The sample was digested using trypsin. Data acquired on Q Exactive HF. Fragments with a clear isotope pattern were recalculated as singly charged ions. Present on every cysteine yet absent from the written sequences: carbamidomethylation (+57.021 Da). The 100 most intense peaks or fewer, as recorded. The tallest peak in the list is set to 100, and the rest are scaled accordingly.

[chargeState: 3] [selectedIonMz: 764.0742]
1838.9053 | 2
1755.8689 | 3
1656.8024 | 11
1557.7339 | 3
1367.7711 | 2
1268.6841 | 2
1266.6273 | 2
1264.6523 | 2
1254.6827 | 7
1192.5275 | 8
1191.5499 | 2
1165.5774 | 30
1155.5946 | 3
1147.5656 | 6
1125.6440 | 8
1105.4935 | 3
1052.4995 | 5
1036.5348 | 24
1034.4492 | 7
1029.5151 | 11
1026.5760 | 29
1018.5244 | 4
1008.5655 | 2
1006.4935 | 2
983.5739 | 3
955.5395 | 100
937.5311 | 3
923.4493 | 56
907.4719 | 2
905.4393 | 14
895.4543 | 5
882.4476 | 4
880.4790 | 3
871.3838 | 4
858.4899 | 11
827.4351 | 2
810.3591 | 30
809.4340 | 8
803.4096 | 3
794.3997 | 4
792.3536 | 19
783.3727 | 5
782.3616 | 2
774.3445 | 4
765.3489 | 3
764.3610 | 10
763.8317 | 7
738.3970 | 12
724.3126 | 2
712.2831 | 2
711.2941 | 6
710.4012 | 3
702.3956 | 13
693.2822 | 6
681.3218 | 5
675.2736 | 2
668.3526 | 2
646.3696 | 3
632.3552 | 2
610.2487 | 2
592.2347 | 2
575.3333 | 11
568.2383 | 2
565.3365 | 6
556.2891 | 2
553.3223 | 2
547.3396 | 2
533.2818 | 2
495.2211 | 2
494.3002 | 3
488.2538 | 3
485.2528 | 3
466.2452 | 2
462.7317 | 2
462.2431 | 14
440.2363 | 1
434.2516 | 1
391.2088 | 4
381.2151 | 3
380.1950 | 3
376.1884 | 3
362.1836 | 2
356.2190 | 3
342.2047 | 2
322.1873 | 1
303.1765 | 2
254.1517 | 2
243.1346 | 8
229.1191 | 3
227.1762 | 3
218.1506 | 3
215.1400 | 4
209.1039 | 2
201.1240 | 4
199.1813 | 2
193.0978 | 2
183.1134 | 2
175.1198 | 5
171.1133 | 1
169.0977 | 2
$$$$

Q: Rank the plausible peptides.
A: EIHDDTVLLEVAPGVHALYAK
Match probability: 99%

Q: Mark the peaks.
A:
955.5395 y9
923.4493 b8
810.3591 b7
1165.5774 b10
1026.5760 y10
1036.5348 b9
792.3536 b7-H2O
905.4393 b8-H2O
702.3956 y6
575.3333 PGVHAL internal
858.4899 y8
243.1346 b2
1125.6440 y11
1254.6827 y12
693.2822 b6-H2O
1147.5656 b10-H2O
711.2941 b6
565.3365 y5
895.4543 a8
215.1400 a2
391.2088 PGVH internal
201.1240 y2-NH3
1018.5244 b9-H2O
380.1950 b3
218.1506 y2
494.3002 y4
356.2190 LLE internal
381.2151 y3
227.1762 LL internal
229.1191 EV internal
485.2528 HALY internal
610.2487 b5
254.1517 PGV internal
1367.7711 y13
199.1813 LL-CO internal
209.1039 HA internal
495.2211 b4
342.2047 LEV internal
169.0977 AP internal
1264.6523 b11
592.2347 b5-H2O
362.1836 b3-H2O
171.1133 VA internal
322.1873 HAL internal

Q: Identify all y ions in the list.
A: y2, y3, y4, y5, y6, y8, y9, y10, y11, y12 and y13.

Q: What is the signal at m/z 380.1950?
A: The peak at m/z 380.1950 belongs to b3, i.e. the first 3 residues (EIH), charge 1+.